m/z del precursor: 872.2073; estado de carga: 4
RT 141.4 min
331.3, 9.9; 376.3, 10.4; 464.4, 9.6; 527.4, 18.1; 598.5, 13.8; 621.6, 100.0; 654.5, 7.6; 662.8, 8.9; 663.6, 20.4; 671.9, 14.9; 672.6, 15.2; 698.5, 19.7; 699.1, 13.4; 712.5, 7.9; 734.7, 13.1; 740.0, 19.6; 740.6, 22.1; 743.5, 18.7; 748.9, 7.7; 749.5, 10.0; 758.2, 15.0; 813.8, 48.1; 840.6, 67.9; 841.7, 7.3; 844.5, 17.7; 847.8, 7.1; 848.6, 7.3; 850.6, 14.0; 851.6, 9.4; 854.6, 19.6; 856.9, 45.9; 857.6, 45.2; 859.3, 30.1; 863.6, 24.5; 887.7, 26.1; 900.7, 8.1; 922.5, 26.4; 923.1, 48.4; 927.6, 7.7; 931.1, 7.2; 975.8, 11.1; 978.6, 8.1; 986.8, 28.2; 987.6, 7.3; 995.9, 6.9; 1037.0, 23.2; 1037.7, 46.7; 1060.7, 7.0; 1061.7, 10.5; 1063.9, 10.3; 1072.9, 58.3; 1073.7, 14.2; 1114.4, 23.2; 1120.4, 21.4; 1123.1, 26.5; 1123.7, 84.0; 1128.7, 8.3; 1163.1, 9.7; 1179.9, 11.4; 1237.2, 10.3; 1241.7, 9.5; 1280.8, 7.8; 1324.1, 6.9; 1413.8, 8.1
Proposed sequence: [+229.1629]-TPVANQSSNLTATQMSFPVQGVHTVAQTVSR (prob. 0.99)
Calculated mass: 3484.7936 Da | Matched intensity: 46% | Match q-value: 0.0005 | Measured neutral mass: 3484.800 Da | Residues the ladder does not order: P2-V3, S8-N9, P18-R31
Annotated peaks:
- 331.3: b1
- 527.4: b3
- 598.5: b4
- 621.6: b10^2+
- 712.5: b5
- 740.0: y14^2+
- 813.8: y15^2+
- 840.6: b6
- 841.7: b6 isotope
- 844.5: y8-NH3
- 856.9: y16^2+
- 887.7: b15^2+
- 922.5: y17^2+
- 927.6: b7
- 931.1: b16^2+
- 986.8: y18^2+
- 1037.0: y19^2+
- 1072.9: y20^2+
- 1123.1: y21^2+
- 1128.7: b9
- 1179.9: y22^2+
- 1241.7: b10
- 1324.1: y25^2+
- 1413.8: b12

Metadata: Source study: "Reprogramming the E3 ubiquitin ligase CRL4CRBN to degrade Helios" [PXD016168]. In terms of species, the sample is from Homo sapiens. The peptides come from proteins digested with trypsin. Spectra from Orbitrap Fusion Lumos, fragmentation method CID. Fragment m/z values are accurate only to about 0.5.